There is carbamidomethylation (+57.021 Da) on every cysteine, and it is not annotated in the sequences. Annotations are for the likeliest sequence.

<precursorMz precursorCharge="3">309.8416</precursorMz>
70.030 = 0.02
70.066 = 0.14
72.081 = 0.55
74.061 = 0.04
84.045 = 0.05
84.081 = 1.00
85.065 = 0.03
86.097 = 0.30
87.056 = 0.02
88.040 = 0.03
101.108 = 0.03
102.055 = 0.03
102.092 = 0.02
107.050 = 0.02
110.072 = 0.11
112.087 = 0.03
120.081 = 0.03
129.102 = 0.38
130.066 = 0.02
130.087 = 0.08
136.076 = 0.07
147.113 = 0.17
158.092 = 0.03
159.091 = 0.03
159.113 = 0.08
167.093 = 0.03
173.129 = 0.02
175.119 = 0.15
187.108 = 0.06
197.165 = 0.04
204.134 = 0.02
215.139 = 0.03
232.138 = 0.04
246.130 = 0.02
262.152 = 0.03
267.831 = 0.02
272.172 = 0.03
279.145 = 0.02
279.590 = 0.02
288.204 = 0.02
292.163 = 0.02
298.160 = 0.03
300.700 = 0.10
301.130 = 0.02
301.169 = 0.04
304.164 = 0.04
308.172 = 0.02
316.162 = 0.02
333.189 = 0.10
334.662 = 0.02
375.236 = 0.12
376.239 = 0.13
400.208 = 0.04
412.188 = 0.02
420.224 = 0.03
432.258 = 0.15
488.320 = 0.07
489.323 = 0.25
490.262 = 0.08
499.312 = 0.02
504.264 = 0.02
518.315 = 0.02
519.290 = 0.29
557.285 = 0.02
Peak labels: {"147.113": "y1", "74.061": "y1++", "333.189": "y2", "420.224": "y3", "557.285": "y4", "279.145": "y4++", "400.208": "y6++", "298.160": "b5++", "129.102": "y1-H2O", "130.087": "y1-NH3", "316.162": "y2-NH3", "334.662": "y5-H2O++", "246.130": "b4-NH3++", "101.108": "a1", "304.164": "p-NH3+++", "84.045": "imm E-H2O", "84.081": "imm K-NH3", "86.097": "imm L/I", "102.055": "imm E", "110.072": "imm H", "159.091": "imm W"}
ID: KLEHSWK
How sure: high, 99%
Formula: C43H66N12O11
Calculated mass: 926.4974 Da
Cleavages seen: 5 of 6
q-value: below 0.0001
Neutral mass: 926.503 Da
Residues the ladder does not order: L2-E3

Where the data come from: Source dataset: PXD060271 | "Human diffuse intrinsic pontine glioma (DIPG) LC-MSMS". In terms of species, the sample is from Homo sapiens. Conditions of this sample: material: cells; extract: anti-Flag immunoprecipitation. Cleaved with trypsin. Instrument used: Q Exactive HF. Fragmentation used: HCD.